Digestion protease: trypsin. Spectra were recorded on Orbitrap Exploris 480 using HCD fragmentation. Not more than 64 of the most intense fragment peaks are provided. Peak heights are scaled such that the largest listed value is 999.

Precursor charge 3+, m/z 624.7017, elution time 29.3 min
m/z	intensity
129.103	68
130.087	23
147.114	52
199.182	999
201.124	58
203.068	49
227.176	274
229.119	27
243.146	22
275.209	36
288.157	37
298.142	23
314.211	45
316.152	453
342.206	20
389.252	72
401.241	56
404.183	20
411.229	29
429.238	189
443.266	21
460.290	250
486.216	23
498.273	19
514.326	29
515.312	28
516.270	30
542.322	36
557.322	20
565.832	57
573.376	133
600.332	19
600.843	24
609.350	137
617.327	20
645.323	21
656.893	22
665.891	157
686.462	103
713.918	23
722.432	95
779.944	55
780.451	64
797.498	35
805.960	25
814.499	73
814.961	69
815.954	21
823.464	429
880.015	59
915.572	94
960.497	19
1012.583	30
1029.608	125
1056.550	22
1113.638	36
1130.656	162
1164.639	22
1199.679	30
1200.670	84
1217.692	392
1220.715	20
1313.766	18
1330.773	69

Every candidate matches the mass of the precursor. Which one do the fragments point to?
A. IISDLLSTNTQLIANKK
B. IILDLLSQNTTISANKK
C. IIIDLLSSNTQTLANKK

Candidate A, IISDLLSTNTQLIANKK. Looking at matched b and y ions, we get 23 for A, 7 for B and 8 for C.

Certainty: 99%
Peak annotations:
| m/z | ion |
|---|---|
| 129.103 | y1-H2O |
| 130.087 | y1-NH3 |
| 147.114 | y1 |
| 199.182 | a2 |
| 201.124 | int IS |
| 203.068 | int SD |
| 227.176 | b2 |
| 229.119 | int DL |
| 243.146 | int NK |
| 275.209 | y2 |
| 298.142 | int ISD-H2O |
| 314.211 | b3 |
| 316.152 | int ISD |
| 342.206 | int DLL |
| 389.252 | y3 |
| 401.241 | a4 |
| 404.183 | int STNT |
| 411.229 | b4-H2O |
| 429.238 | b4 |
| 443.266 | y4-NH3 |
| 460.290 | y4 |
| 514.326 | a5 |
| 515.312 | y9 2+ |
| 542.322 | b5 |
| 557.322 | y10-NH3 2+ |
| 565.832 | y10 2+ |
| 573.376 | y5 |
| 600.843 | y11-NH3 2+ |
| 609.350 | y11 2+ |
| 656.893 | y12-H2O 2+ |
| 665.891 | y12 2+ |
| 686.462 | y6 |
| 713.918 | y13-NH3 2+ |
| 722.432 | y13 2+ |
| 779.944 | y14 2+ |
| 780.451 | y14 2+ isotope |
| 797.498 | y7-NH3 |
| 814.961 | y15-NH3 2+ |
| 823.464 | y15 2+ |
| 880.015 | y16 2+ |
| 915.572 | y8 |
| 1012.583 | y9-NH3 |
| 1029.608 | y9 |
| 1113.638 | y10-NH3 |
| 1130.656 | y10 |
| 1199.679 | y11-H2O |
| 1200.670 | y11-NH3 |
| 1217.692 | y11 |
| 1313.766 | y12-NH3 |
| 1330.773 | y12 |